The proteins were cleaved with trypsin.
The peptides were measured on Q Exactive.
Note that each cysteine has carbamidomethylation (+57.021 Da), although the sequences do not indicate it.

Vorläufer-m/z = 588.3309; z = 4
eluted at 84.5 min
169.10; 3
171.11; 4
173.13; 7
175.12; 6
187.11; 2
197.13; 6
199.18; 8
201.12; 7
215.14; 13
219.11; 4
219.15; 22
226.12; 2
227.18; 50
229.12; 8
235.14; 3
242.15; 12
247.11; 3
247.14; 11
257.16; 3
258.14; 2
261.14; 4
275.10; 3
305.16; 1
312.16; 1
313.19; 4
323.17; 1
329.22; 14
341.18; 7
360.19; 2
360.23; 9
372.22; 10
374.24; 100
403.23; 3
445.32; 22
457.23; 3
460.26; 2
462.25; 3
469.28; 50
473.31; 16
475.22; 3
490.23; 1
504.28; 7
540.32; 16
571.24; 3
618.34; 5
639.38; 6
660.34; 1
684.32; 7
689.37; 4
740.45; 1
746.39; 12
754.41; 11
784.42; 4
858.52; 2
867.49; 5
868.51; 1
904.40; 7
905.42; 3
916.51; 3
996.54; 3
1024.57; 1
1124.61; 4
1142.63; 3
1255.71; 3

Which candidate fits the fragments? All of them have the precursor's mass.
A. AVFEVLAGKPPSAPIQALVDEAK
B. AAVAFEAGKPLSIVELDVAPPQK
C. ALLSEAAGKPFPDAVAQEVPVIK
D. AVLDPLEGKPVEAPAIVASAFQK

B
Counting the matched b and y ions gives 1 for A, 14 for B, 1 for C and 2 for D.

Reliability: high, 99%
Peak assignments: y4^2 at 235.14 | b3 at 242.15 | y2-H2O at 257.16 | y2-NH3 at 258.14 | b4 at 313.19 | PPQ internal at 323.17 | y3 at 372.22 | VELD internal at 457.23 | b5 at 460.26 | y4 at 469.28 | y5 at 540.32 | y6 at 639.38 | b7 at 660.34 | y7 at 754.41 | y8 at 867.49 | y9 at 996.54 | b12-H2O at 1124.61 | b12 at 1142.63 | b13 at 1255.71